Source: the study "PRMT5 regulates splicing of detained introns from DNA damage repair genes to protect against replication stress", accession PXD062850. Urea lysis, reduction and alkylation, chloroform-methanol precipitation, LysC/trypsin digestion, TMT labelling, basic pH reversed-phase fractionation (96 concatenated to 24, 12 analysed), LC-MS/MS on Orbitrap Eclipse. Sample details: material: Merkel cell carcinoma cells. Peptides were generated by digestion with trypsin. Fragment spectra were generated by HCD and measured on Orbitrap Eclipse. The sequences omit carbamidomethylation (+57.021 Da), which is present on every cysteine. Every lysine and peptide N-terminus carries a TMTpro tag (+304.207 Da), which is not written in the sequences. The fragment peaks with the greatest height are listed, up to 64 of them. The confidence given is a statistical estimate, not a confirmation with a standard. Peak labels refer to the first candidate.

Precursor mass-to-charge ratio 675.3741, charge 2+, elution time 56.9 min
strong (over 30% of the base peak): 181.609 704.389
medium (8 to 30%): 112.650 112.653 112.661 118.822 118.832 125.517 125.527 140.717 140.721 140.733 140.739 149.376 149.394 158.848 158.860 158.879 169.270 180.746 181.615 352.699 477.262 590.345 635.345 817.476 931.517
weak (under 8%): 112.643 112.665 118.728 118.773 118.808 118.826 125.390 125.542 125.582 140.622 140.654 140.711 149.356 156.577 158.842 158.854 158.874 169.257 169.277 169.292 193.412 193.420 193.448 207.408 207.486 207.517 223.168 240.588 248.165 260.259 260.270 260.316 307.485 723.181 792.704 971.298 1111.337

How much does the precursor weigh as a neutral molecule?
First m/z − 1.00728, then × 2: 1348.734 Da.

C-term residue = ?
Methionine (M)

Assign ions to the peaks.
- b2+ +GD, 477.262
- b3+ +L, 590.345
- b4+ +N, 704.389
- b5+ +L, 817.476
- b6+ +N, 931.517

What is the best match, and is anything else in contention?
1) GDLNLNVVAM: firm, 98%